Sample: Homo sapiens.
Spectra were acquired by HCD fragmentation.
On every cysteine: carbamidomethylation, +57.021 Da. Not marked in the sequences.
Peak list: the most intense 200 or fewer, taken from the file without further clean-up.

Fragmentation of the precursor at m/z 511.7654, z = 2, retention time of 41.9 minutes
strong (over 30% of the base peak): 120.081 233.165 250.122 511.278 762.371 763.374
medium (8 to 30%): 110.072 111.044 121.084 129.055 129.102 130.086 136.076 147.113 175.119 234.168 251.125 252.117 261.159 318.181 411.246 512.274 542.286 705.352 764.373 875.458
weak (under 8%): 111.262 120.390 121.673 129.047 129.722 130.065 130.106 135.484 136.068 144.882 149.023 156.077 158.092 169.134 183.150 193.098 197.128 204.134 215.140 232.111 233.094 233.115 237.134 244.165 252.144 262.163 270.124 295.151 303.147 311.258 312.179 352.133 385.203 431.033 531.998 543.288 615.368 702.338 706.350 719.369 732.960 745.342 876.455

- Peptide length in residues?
  8 amino acid residues.

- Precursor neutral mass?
  It is 1021.516 Da, since (m/z − 1.00728) × 2 gives that value.

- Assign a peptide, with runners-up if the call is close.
  FLGYMVHR (99%)

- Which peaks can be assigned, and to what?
  175.119 (y1) | 312.179 (y2) | 411.246 (y3) | 542.286 (y4) | 705.352 (y5) | 762.371 (y6) | 875.458 (y7) | 261.159 (b2) | 318.181 (b3) | 158.092 (y1-NH3) | 295.151 (y2-NH3) | 745.342 (y6-NH3) | 233.165 (a2) | 237.134 (VH internal) | 352.133 (GYM internal) | 110.072 (Imm-H) | 120.081 (Imm-F) | 136.076 (Imm-Y) | 121.084 (Imm-F isotope) | 234.168 (a2 isotope) | 262.163 (b2 isotope) | 543.288 (y4 isotope) | 706.350 (y5 isotope) | 763.374 (y6 isotope) | 764.373 (y6 2nd isotope) | 876.455 (y7 isotope)

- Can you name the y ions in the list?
  y1, y2, y3, y4, y5, y6 and y7.